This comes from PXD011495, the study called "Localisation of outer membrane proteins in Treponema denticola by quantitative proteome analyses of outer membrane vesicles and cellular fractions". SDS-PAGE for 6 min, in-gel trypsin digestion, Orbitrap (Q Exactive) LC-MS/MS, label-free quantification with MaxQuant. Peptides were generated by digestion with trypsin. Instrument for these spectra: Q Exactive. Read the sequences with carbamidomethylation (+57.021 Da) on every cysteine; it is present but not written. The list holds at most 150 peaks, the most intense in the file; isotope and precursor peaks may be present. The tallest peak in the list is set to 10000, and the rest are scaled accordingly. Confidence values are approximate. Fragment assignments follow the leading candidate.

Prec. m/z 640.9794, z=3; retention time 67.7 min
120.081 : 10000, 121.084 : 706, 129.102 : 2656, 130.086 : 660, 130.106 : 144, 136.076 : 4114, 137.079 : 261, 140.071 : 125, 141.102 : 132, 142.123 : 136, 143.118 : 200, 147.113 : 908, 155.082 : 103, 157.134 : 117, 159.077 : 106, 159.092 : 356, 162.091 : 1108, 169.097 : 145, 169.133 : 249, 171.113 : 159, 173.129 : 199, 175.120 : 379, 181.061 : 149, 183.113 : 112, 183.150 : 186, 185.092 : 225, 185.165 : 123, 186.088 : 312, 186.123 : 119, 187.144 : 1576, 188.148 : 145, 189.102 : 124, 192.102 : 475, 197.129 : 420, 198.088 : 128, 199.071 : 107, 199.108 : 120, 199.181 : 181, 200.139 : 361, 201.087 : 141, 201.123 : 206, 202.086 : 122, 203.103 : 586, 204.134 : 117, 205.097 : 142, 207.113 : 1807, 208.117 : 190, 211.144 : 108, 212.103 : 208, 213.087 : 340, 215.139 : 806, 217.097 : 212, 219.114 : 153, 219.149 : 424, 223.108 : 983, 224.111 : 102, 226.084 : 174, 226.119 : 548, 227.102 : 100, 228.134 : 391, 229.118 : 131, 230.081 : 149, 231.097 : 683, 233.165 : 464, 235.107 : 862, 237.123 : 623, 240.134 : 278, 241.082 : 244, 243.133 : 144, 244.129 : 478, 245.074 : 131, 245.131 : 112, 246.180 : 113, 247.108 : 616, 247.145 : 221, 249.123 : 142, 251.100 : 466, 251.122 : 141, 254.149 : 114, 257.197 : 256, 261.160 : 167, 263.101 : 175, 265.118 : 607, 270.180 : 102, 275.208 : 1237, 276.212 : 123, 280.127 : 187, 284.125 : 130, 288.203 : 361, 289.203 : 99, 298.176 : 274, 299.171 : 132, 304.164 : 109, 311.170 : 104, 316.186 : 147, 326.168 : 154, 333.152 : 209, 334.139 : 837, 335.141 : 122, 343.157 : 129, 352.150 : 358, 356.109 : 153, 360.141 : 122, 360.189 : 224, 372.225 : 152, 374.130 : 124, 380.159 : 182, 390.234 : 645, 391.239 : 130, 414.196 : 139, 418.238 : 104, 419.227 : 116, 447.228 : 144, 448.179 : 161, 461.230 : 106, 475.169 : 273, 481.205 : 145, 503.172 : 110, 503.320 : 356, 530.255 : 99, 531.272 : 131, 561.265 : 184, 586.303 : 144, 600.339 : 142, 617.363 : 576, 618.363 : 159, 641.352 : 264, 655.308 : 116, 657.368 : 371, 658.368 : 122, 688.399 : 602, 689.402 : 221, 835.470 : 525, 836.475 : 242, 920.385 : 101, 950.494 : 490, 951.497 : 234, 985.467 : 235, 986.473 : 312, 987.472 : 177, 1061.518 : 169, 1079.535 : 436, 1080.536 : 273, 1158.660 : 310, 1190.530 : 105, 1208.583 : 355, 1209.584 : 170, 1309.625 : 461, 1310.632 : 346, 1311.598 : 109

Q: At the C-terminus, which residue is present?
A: Lysine (K).

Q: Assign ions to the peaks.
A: y1+ (147.113), y2+ (275.208), y3+ (390.234), y4+ (503.320), y5+ (617.363), y6+ (688.399), y7+ (835.470), y7++ (418.238), y8+ (950.494), y9+ (1079.535), y10+ (1208.583), y11+ (1309.625), b2+ (235.107), y1-H2O+ (129.102), y1-NH3+ (130.086), y2-H2O+ (257.197), y3-H2O+ (372.225), y5-NH3+ (600.339), y9-H2O+ (1061.518), y9-H2O++ (531.272), b2-H2O+ (217.097), b3-H2O+ (380.159), b4-H2O+ (481.205), a2+ (207.113), AN internal (186.088), TL-CO internal (187.144), TL-H2O internal (197.129), NI-CO internal (200.139), ID-CO internal (201.123), TE-CO internal (203.103), TE-H2O internal (213.087), TL internal (215.139), FA internal (219.114), SY-CO internal (223.108), NI internal (228.134), ID internal (229.118), TE internal (231.097), YT-CO internal (237.123), DK internal (244.129), YT-H2O internal (247.108), SY internal (251.100), DF internal (263.101), YT internal (265.118), TLT-H2O internal (298.176), ANI internal (299.171), TLT internal (316.186), DFA internal (334.139), SYT internal (352.150), TEE internal (360.141), ANID internal (414.196), TEED internal (475.169), imm F (120.081), imm Y (136.076), imm F iso1 (121.084), y1-H2O+ iso1 (130.106), imm Y iso1 (137.079), TL-CO internal iso1 (188.148), a2+ iso1 (208.117), SY-CO internal iso1 (224.111), DK internal iso1 (245.131), y2+ iso1 (276.212), DFA internal iso1 (335.141), y3+ iso1 (391.239), y5+ iso1 (618.363), y6+ iso1 (689.402), y7+ iso1 (836.475), y8+ iso1 (951.497), y9+ iso1 (1080.536), y10+ iso1 (1209.584), y11+ iso1 (1310.632)

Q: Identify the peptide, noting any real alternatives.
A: FSYTLTEEDFANIDKK - 0.99